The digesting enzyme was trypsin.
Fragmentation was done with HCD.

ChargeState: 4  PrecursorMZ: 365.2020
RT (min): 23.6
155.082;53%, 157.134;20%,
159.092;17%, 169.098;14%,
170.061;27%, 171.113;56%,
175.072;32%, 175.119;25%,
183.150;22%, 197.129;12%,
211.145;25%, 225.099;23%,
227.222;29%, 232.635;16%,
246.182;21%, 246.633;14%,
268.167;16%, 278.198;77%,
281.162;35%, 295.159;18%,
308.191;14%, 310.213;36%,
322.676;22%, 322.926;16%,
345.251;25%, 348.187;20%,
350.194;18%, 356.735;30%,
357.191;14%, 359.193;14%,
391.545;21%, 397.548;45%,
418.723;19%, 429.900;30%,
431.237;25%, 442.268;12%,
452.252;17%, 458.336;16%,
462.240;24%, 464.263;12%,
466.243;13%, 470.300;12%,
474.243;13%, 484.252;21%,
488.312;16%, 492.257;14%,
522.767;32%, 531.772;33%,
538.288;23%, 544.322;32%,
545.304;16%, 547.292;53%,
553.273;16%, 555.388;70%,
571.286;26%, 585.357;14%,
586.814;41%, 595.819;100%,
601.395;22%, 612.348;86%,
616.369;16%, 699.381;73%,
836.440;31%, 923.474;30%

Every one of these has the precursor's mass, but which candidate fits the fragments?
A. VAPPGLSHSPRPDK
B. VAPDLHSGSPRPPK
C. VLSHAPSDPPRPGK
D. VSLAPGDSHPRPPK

The answer is A.

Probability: 0.99
Interpreted peaks:
359.193  y3
612.348  y5
699.381  y6
350.194  y6++
836.440  y7
418.723  y7++
923.474  y8
462.240  y8++
547.292  y10++
595.819  y11++
397.548  y11+++
429.900  y12+++
322.676  y12++++
171.113  b2
268.167  b3
538.288  y10-H2O++
586.814  y11-H2O++
452.252  int(PPGLS)
466.243  int(PRPD)
492.257  int(PGLSH)
322.926  y12++++ isotope